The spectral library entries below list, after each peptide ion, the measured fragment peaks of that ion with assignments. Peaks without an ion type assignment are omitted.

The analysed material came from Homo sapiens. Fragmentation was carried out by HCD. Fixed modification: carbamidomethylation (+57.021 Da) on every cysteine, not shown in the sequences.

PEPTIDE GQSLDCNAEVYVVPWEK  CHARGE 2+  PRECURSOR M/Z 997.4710
147.112, 3 <y1>
169.060, 6 <b2-NH3>
173.128, 3 <internal SL-CO>
186.087, 16 <b2>
201.123, 3 <internal SL>
255.108, 14 <b3-H2O>
256.090, 3 <b3-NH3>
256.143, 5 <internal PW-CO>
258.144, 7 <y2-H2O>
273.118, 10 <b3>
276.063, 2 <internal DC>
276.154, 12 <y2>
284.139, 12 <internal PW>
346.116, 2 <internal CNA>
368.191, 3 <b4-H2O>
413.180, 13 <internal PWE>
461.142, 2 <internal DCNA>
462.232, 7 <y3>
483.215, 2 <b5-H2O>
541.273, 3 <y4-H2O>
559.285, 100 <y4>
640.346, 2 <y5-H2O>
658.353, 16 <y5>
661.257, 2 <b6>
757.422, 4 <y6>
829.310, 3 <b8-NH3>
920.484, 11 <y7>
1019.552, 5 <y8>
1148.592, 6 <y9>
1219.635, 4 <y10>
1333.676, 3 <y11>
1493.704, 2 <y12>
1608.729, 3 <y13>
Match probability: 0.99

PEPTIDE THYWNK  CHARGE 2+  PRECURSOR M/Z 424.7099
110.072, 15 <immonium H>
129.103, 45 <y1-H2O>
130.087, 15 <y1-NH3>
136.076, 6 <immonium Y>
147.114, 20 <y1>
211.120, 12 <a2>
221.105, 8 <b2-H2O>
239.115, 100 <b2>
244.130, 10 <y2-NH3>
261.157, 36 <y2>
301.131, 14 <internal HY>
322.157, 10 <internal YW-CO>
350.152, 18 <internal YW>
365.672, 5 <y5-NH3++>
374.185, 60 <y5++>
384.169, 5 <b3-H2O>
402.180, 42 <b3>
415.704, 7 <p-H2O++>
416.200, 5 <p-NH3++>
447.237, 17 <y3>
464.195, 6 <internal YWN>
588.262, 6 <b4>
593.278, 5 <y4-NH3>
610.302, 74 <y4>
702.304, 5 <b5>
Match probability: 0.99